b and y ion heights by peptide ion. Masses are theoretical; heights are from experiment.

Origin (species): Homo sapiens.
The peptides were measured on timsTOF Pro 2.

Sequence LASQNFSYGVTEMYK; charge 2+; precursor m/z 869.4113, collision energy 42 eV
> 310.176  817 <y2>
> 400.219  484 <b4>
> 441.217  491 <y3>
> 514.262  626 <b5>
> 570.259  658 <y4>
> 661.330  516 <b6>
> 671.307  531 <y5>
> 748.362  840 <b7>
> 770.375  682 <y6>
> 827.397  674 <y7>
> 968.447  642 <b9>
> 990.460  999 <y8>
> 1067.516  674 <b10>
> 1077.492  801 <y9>
> 1224.561  833 <y10>
> 1338.604  619 <y11>

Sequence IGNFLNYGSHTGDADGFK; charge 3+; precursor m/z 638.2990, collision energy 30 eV
> 285.156  224 <b3>
> 351.203  177 <y3>
> 432.224  133 <b4>
> 466.230  138 <y4>
> 474.215  11 <y9(2+)>
> 517.731  191 <y10(2+)>
> 537.267  138 <y5>
> 545.308  127 <b5>
> 546.241  145 <y11(2+)>
> 552.267  79 <b10(2+)>
> 627.773  165 <y12(2+)>
> 631.302  143 <b12(2+)>
> 652.294  130 <y6>
> 684.794  842 <y13(2+)>
> 709.315  60 <y7>
> 741.336  415 <y14(2+)>
> 781.847  104 <b15(2+)>
> 810.358  70 <b16(2+)>
> 810.363  174 <y8>
> 814.871  288 <y15(2+)>
> 822.414  109 <b7>
> 871.892  277 <y16(2+)>
> 879.436  99 <b8>
> 883.892  75 <b17(2+)>
> 900.403  999 <y17(2+)>
> 947.422  68 <y9>
> 1034.454  116 <y10>
> 1091.475  185 <y11>
> 1254.539  59 <y12>
> 1368.582  72 <y13>
> 1481.666  120 <y14>

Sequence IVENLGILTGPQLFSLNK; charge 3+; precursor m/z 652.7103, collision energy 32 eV
> 473.771  999 <y8(2+)>
> 569.329  375 <b5>
> 608.340  725 <y5>
> 626.351  297 <b6>
> 721.424  303 <y6>
> 739.435  589 <b7>
> 849.483  291 <y7>
> 1003.557  59 <y9>

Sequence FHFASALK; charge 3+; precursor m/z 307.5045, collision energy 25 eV
> 260.197  363 <y2>
> 285.135  999 <b2>
> 331.234  363 <y3>
> 418.266  618 <y4>
> 432.203  808 <b3>
> 503.240  518 <b4>
> 774.393  82 <b7>